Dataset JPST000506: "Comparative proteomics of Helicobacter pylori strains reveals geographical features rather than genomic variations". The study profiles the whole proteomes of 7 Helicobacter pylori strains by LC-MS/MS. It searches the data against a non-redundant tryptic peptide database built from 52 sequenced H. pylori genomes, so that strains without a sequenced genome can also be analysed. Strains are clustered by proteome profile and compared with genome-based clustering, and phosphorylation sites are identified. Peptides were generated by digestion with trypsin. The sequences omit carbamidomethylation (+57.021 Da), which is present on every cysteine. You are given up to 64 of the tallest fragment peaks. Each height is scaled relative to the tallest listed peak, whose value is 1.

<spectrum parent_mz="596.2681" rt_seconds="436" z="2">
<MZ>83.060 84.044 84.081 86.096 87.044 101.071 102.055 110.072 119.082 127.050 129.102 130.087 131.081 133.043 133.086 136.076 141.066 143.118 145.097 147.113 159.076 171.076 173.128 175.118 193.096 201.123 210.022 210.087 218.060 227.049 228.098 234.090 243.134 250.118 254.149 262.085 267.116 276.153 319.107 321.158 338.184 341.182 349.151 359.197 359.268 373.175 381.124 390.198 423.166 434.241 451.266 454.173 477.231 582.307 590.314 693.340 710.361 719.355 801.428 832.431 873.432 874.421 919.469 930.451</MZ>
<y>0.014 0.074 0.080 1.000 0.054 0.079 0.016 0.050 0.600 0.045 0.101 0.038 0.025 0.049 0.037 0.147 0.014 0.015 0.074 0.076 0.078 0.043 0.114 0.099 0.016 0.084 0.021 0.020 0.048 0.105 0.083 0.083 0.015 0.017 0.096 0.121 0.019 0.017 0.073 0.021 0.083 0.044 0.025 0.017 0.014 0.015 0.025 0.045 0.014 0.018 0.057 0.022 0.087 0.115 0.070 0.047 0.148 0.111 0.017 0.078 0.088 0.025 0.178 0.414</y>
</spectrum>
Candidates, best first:
1) TCGYQMLYR (prob. 99%)
Elemental formula: C51H78N14O15S2 | Precursor mass error: +0.3 ppm | Share of listed intensity explained: 51% | Bond coverage: 7 of 8 | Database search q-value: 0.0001 | Measured neutral mass: 1190.522 Da
Interpreted peaks:
| m/z | ion |
|---|---|
| 175.118 | y1 |
| 338.184 | y2 |
| 451.266 | y3 |
| 582.307 | y4 |
| 710.361 | y5 |
| 873.432 | y6 |
| 930.451 | y7 |
| 262.085 | b2 |
| 319.107 | b3 |
| 321.158 | y2-NH3 |
| 434.241 | y3-NH3 |
| 693.340 | y5-NH3 |
| 234.090 | a2 |
| 218.060 | int CG |
| 349.151 | int GYQ |
| 381.124 | int CGY |
| 423.166 | int YQM |
| 84.044 | imm(Q-NH3) |
| 86.096 | imm(L/I) |
| 101.071 | imm(Q) |
| 133.043 | imm(C(cam)) |
| 136.076 | imm(Y) |
Further peaks fit a co-eluting peptide: ASISLELSNEK, charge 2, m/z 595.82; its peaks: y1 147.113, b2 159.076, y2 276.153, y3 390.198, y4 477.231, y5 590.314, y6 719.355, y8 919.469